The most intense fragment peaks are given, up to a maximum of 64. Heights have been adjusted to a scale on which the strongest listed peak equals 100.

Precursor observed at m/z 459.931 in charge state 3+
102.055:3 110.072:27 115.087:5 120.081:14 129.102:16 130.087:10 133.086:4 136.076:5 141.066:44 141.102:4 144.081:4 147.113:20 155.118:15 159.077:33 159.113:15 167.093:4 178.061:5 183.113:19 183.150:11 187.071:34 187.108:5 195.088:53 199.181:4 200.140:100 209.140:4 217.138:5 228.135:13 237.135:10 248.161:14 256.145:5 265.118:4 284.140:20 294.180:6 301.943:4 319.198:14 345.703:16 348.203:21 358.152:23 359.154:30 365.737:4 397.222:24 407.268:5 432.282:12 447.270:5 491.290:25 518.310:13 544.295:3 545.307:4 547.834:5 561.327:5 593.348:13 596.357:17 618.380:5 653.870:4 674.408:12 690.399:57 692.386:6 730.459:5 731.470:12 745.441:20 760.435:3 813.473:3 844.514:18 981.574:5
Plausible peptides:
1. ADPLHVALEIATK	almost certain, 99%
Bonds covered: 12 of 12; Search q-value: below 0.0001; Observed mass: 1376.771 Da; Order not fixed by the main ion series: none
Peak identities: 147.113 y_1, 248.161 y_2, 319.198 y_3, 432.282 y_4, 561.327 y_5, 674.408 y_6, 745.441 y_7, 844.514 y_8, 981.574 y_9, 491.290 y_9(2+), 547.834 y_10(2+), 596.357 y_11(2+), 653.870 y_12(2+), 187.071 b_2, 129.102 y_1-H2O, 130.087 y_1-NH3, 544.295 y_5-NH3, 159.077 a_2, 348.203 int(PLH), 447.270 int(PLHV), 518.310 int(PLHVA), 102.055 immonium E, 110.072 immonium H

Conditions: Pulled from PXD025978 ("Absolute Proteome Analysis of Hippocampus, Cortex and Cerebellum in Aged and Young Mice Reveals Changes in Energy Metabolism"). The material is from Mus musculus. Digestion protease: trypsin. Precursors were fragmented using HCD; instrument: Q Exactive HF.